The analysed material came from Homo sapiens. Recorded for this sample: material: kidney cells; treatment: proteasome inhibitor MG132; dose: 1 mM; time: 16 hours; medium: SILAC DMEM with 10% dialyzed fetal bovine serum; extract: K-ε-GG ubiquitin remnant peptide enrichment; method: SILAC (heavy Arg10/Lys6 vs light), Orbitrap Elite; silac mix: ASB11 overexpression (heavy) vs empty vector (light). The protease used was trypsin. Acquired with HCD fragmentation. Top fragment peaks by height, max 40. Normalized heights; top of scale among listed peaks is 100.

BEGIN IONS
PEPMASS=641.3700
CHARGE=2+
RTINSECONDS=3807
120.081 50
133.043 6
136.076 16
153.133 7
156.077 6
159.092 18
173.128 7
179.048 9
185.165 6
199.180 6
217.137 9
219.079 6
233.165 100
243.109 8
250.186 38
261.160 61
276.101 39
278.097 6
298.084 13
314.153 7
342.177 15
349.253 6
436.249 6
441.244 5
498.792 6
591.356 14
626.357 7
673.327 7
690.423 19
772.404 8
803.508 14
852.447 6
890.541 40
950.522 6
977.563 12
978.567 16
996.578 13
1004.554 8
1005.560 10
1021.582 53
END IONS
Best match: FLMSLVNQVPK(+6.02)
Probability: 99%
Calculated mass: 1280.7258 Da
Precursor error: -0.3 ppm
Matched intensity: 65%
Bond coverage: 8 of 10
Source protein: Eukaryotic translation initiation factor 3 subunit F (EIF3F, O00303)
Protein positions: 307-317
Taxon: Homo sapiens
Neutral mass: 1280.725 Da
Residues whose order the peaks leave open: F1-L2, N7-Q8
Annotated peaks: 233.165 is a2, 261.160 is b2, 1021.582 is y9, 120.081 is Imm-F, 890.541 is y8, 250.186 is y2, 690.423 is y6, 342.177 is internal VNQ, 591.356 is y5, 803.508 is y7, 1004.554 is y9-NH3, 243.109 is internal NQ, 153.133 is y1, 349.253 is y3, 219.079 is internal MS, 441.244 is internal VNQV